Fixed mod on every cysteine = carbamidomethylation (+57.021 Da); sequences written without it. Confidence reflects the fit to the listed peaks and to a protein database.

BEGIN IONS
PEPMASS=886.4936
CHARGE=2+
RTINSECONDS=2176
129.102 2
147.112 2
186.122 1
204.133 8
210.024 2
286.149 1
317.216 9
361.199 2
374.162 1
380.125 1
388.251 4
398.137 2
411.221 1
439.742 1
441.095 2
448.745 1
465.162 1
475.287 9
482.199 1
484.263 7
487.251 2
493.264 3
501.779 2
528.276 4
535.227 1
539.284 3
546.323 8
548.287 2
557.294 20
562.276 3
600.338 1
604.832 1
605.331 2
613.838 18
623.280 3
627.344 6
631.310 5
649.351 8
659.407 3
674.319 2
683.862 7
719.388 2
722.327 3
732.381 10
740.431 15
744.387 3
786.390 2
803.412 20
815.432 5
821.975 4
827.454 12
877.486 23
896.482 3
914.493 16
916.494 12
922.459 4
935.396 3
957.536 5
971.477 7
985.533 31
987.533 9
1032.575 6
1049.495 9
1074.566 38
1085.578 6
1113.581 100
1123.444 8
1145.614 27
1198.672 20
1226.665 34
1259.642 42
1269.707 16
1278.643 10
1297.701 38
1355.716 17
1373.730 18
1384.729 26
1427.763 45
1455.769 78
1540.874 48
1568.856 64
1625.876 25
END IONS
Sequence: ERLEVLSSAQLASALGK [99%]
Molecular formula: C76H134N22O26 | Calculated monoisotopic mass: 1770.9840 Da | Explained intensity: 64% | Source protein: Alpha-glucan water dikinase-like N-terminal Ig-like domain-containing protein (PPAR00522_LOCUS14156, A0A7S0V7M8) | Precursor neutral mass: 1770.973 Da | Order not fixed by the main ion series: none
Peak labels: y1 147.112, y2 204.133, y3 317.216, y4 388.251, y5 475.287, y6 546.323, y7 659.407, y11 1032.575, y14 1373.730, y16++ 821.975, b2 286.149, b4 528.276, b5 627.344, b6 740.431, b7 827.454, b8 914.493, b9 985.533, b9++ 493.264, b10 1113.581, b10++ 557.294, b11 1226.665, b11++ 613.838, b12 1297.701, b12++ 649.351, b13 1384.729, b14 1455.769, b15 1568.856, b16 1625.876, y1-H2O 129.102, y2-H2O 186.122, b8-H2O 896.482, b8-H2O++ 448.745, b9-H2O++ 484.263, b10-H2O++ 548.287, b11-H2O++ 604.832, b11-NH3++ 605.331, b13-H2O++ 683.862, b14-H2O++ 719.388, a9 957.536, a11 1198.672, a12 1269.707, prec-H2O++ 877.486, internal SSAQ 374.162

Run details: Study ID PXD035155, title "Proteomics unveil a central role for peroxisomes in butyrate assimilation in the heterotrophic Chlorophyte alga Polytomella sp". The sample was taken from Polytomella sp. SAG 198.80. Total cell proteins stacked in 12% SDS-PAGE, in-gel trypsin digestion; nanoLC-MS/MS on Ultimate 3000 RSLCnano with C18 column (80 min gradient) and Q Exactive HF; label-free MS1 quantification. Sample details: strain: SAG 198.80; material: cells; medium: HAP medium with acetate (1 gC/L); time: exponential growth phase. Protein cleavage by trypsin. Recorded on Q Exactive HF.